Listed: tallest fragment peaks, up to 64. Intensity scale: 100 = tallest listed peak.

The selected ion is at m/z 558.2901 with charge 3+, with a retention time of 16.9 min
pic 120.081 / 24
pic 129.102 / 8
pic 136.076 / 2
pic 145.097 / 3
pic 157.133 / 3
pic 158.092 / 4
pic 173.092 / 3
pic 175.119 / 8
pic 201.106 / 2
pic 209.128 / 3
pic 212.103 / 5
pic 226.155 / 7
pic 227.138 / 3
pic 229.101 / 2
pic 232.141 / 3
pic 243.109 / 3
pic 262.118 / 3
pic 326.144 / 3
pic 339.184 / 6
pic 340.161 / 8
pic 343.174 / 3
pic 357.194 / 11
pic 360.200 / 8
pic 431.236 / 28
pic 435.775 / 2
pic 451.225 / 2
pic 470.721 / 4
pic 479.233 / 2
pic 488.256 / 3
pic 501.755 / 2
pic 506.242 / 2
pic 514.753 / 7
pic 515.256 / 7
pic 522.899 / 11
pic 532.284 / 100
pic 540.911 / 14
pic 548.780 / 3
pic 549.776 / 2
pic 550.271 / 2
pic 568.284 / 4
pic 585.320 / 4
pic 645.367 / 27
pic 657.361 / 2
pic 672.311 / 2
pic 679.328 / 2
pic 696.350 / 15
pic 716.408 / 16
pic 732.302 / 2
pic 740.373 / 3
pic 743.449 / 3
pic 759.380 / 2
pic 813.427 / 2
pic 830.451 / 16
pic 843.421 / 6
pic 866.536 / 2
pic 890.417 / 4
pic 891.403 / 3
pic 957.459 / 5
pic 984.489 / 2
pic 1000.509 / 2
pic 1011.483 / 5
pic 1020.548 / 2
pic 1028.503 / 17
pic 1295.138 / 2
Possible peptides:
- KPMPNQFNAITAQGR, probability 0.99
Mods: none; Chemical formula: C72H117N23O21S; Precursor error: -1.8 ppm; Intensity explained: 81%; Bond coverage: 12 of 14; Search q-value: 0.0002; Neutral mass: 1671.848 Da; Order not fixed by the main ion series: K1-P2, P4-N5
Explained peaks: y5+ (532.284), y4+ (431.236), y6+ (645.367), imm F (120.081), b9+ (1028.503), y7+ (716.408), y8+ (830.451), b6+ (696.350), b3+ (357.194), b6-NH3++ (340.161), y1+ (175.119), y3+ (360.200), b2+ (226.155), y5-NH3+ (515.256), b9++ (514.753), b7+ (843.421), b3-H2O+ (339.184), PN internal (212.103), b9-NH3+ (1011.483), b8+ (957.459), b5+ (568.284), y1-NH3+ (158.092), b8-NH3++ (470.721), b2-NH3+ (209.128), y3-NH3+ (343.174), TA-CO internal (145.097), FN internal (262.118), y2+ (232.141), TA internal (173.092), NQ internal (243.109), a9+ (1000.509), y8-NH3+ (813.427), PM-CO internal (201.106), b8++ (479.233), PM internal (229.101), b6-NH3+ (679.328), b5-H2O+ (550.271), PNQFNA internal (672.311), b9-NH3++ (506.242)

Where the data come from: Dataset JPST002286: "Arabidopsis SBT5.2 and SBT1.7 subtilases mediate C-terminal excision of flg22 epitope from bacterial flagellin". Recorded for this sample: organism: Arabidopsis thaliana; strain: Columbia; material: native 2D gel piece of submerged culture medium; genotype: wild type; medium: B5 liquid medium with 1% sucrose; extract: in-gel Lys-C/trypsin digest. The proteins underwent trypsin digestion. The peptide ions were fragmented by HCD; the mass spectrometer was Q Exactive.